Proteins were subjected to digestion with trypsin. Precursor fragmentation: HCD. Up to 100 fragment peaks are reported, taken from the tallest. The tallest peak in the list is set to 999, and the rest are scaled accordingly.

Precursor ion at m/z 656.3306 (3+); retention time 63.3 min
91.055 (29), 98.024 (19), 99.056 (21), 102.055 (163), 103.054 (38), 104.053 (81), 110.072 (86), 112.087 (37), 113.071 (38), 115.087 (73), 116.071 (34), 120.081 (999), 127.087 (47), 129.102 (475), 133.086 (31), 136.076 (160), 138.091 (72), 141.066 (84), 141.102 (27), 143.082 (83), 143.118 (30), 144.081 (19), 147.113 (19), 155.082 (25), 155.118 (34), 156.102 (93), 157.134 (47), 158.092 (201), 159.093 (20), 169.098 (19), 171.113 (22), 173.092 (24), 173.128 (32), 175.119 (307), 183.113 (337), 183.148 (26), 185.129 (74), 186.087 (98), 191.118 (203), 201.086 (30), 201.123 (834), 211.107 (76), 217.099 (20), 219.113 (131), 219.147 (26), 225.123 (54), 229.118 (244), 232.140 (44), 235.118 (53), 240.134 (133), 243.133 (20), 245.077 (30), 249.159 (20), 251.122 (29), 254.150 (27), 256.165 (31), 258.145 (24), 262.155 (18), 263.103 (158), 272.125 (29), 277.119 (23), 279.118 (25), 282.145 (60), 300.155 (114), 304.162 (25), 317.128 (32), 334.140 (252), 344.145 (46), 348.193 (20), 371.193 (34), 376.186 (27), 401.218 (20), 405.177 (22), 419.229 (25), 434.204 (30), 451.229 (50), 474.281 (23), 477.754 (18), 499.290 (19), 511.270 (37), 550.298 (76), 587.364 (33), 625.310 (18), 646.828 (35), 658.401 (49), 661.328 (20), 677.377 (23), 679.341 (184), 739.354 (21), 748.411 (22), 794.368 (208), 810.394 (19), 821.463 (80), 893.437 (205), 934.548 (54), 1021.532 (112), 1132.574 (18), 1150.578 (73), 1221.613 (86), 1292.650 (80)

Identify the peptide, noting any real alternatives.
- EVAFDIAAEKVDEVFER	0.99

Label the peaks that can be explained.
175.12 [y1], 304.16 [y2], 451.23 [y3], 550.30 [y4], 679.34 [y5], 794.37 [y6], 893.44 [y7], 1021.53 [y8], 511.27 [y8^2], 1150.58 [y9], 1221.61 [y10], 1292.65 [y11], 646.83 [y11^2], 229.12 [b2], 300.16 [b3], 158.09 [y1-17], 434.20 [y3-17], 661.33 [y5-18], 1132.57 [y9-18], 211.11 [b2-18], 282.15 [b3-18], 102.06 [a1], 201.12 [a2], 115.09 [internal AA-28], 143.08 [internal AA], 143.12 [internal VA-28], 157.13 [internal IA-28], 171.11 [internal VA], 173.09 [internal AE-28], 185.13 [internal IA], 191.12 [internal AF-28], 201.09 [internal AE], 219.11 [internal AF], 240.13 [internal EK-18], 245.08 [internal DE], 256.17 [internal IAA], 258.15 [internal EK], 263.10 [internal FD], 272.13 [internal AAE], 277.12 [internal FE], 334.14 [internal AFD], 344.15 [internal VDE], 371.19 [internal DIAA], 376.19 [internal FDI], 112.09 [Imm-R-17], 120.08 [Imm-F]

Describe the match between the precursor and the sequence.
Theoretical m/z 656.3301; mass error +0.8 ppm.